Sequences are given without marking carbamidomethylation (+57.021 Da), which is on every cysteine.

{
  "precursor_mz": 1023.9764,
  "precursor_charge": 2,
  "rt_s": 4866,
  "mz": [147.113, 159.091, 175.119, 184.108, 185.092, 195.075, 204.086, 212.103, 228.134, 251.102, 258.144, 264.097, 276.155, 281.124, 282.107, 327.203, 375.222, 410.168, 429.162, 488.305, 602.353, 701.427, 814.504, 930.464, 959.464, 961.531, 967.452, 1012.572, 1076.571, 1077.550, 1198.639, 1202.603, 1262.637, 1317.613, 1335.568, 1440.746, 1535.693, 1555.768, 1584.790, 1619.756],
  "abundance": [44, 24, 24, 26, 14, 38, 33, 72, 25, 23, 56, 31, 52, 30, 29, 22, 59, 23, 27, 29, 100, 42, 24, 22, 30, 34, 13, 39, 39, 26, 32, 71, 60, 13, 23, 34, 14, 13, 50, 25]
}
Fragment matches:
y1: 147.113
y2: 276.155
y3: 375.222
y4: 488.305
y5: 602.353
y6: 701.427
y7: 814.504
y8: 961.531
y9: 1076.571
y10: 1262.637
y14: 1619.756
b2: 212.103
y2-H2O: 258.144
y9-CH4SO: 1012.572
y10-CH4SO: 1198.639
y13-CH4SO: 1440.746
y14-CH4SO: 1555.768
b2-NH3: 195.075
b3-H2O: 281.124
b3-NH3: 282.107
b4-H2O: 410.168
a2: 184.108
int(PS): 185.092
int(NL): 228.134
int(LVN): 327.203
int(PSED): 429.162
immonium W: 159.091
Best hit: NPSEDGGQWDM(+15.99)LVNLVEK, probability 0.99
Mods: oxidation on M11; Backbone bonds with an ion: 12 of 17; Source protein: Bleomycin hydrolase (DPMN_015176, A0A9D4ND52); Position in protein: 139-156; Protein's organism: Dreissena polymorpha

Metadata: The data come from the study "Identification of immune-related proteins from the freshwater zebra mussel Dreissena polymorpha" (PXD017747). The sample analysed here came from Dreissena polymorpha. The proteins had been digested by trypsin. Data were collected on Q Exactive HF.